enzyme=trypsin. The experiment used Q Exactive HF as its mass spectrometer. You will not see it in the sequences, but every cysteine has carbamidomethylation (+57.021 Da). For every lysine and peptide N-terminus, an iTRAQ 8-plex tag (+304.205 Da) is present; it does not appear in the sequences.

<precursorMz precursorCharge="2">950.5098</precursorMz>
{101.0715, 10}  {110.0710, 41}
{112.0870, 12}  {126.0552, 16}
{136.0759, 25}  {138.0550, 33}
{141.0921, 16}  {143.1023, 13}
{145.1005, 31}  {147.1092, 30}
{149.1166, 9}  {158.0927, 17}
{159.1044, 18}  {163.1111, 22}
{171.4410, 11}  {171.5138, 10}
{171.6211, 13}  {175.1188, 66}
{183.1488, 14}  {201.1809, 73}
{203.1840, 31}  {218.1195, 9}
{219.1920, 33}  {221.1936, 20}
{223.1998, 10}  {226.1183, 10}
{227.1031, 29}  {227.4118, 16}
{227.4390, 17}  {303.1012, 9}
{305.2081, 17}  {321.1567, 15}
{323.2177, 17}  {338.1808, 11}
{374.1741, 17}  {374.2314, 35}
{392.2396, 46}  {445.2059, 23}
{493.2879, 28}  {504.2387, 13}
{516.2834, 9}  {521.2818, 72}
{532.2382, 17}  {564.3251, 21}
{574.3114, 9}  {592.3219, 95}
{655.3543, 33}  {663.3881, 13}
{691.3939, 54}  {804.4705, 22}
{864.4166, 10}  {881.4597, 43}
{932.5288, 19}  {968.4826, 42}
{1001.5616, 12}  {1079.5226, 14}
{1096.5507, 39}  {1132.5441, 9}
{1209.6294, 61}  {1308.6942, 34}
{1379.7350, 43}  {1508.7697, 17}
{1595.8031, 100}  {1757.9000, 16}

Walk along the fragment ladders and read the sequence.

The neutral mass is 1899.005 Da for the 2+ precursor at m/z 950.5098.

y ladder from the C-terminus, baseline water + proton = 19.018:
y1 175.1188: +156.1010 = R
y2 338.1808: +163.0620 = Y
y? 655.3543: +317.1735 = an unassigned stretch
y? 881.4597: +226.1054 = tentatively E + P, order unknown
y? 968.4826: +87.0229 = S
y? 1096.5507: +128.0681 = Q
y? 1209.6294: +113.0787 = L/I
y? 1308.6942: +99.0648 = V
y? 1379.7350: +71.0408 = A
y? 1508.7697: +129.0347 = E
Step from the last y ion to MH+: 391.24 = S with the terminal +304.21

b fragments, read from the N-terminus, starting with one proton (1.007):
b1 392.2396: +391.2323 = S with the terminal +304.21
b2 521.2818: +129.0422 = E
b3 592.3219: +71.0401 = A
b4 691.3939: +99.0720 = V
b5 804.4705: +113.0766 = L/I
b6 932.5288: +128.0583 = Q

Partial sequence: SEAVLQS<gap 226.1054><gap 317.1735>YR. Any L could be I.

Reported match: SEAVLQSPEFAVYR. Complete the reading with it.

- PE: calculated 226.095, observed 226.1054
- FAV: calculated 317.174, observed 317.1735
The peptide's calculated mass is 1899.004 Da.

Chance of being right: 99%
Marked peaks: 101.0715 = Q immonium | 112.0870 = R-NH3 immonium | 136.0759 = Y immonium | 158.0927 = y1-NH3 | 175.1188 = y1 | 227.1031 = PE internal | 321.1567 = y2-NH3 | 338.1808 = y2 | 392.2396 = b1 | 445.2059 = PEFA internal | 493.2879 = a2 | 521.2818 = b2 | 564.3251 = a3 | 574.3114 = b3-H2O | 592.3219 = b3 | 655.3543 = y5 | 691.3939 = b4 | 804.4705 = b5 | 864.4166 = y7-NH3 | 881.4597 = y7 | 932.5288 = b6 | 968.4826 = y8 | 1001.5616 = b7-H2O | 1079.5226 = y9-NH3 | 1096.5507 = y9 | 1209.6294 = y10 | 1308.6942 = y11 | 1379.7350 = y12 | 1508.7697 = y13